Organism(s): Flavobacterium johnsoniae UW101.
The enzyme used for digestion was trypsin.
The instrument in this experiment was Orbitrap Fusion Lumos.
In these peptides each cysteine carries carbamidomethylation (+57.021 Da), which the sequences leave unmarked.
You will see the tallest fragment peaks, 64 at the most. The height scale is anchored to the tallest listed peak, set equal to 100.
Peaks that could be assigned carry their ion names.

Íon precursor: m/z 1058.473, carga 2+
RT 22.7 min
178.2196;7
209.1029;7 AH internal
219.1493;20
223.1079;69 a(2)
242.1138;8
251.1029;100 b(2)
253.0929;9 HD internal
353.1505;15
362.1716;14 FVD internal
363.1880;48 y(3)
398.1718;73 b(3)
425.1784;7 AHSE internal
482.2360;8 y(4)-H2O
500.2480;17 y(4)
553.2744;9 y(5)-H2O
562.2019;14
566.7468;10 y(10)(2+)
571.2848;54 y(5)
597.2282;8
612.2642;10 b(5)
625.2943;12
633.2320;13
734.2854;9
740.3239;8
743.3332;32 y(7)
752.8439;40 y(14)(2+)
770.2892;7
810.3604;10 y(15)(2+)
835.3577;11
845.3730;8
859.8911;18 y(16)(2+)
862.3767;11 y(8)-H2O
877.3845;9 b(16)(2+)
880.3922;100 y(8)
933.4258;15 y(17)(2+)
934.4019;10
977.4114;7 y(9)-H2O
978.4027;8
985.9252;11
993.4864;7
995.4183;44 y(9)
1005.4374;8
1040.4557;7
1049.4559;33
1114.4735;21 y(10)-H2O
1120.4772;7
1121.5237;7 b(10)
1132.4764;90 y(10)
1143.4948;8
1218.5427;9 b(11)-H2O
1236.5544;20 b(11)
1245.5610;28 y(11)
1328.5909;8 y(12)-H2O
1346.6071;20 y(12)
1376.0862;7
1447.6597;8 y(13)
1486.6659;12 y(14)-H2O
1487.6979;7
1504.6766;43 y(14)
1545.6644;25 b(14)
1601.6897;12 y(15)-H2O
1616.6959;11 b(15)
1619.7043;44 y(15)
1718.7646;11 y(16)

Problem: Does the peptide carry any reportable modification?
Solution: No modifications to list.

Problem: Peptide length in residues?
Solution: It contains 19 residues.

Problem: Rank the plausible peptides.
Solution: SYFVDGTTIHDHGDAHSEK
Probability correct: 0.99

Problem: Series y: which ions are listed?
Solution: y3, y4, y5, y7, y8, y9, y10, y11, y12, y13, y14, y15, y16 and y17.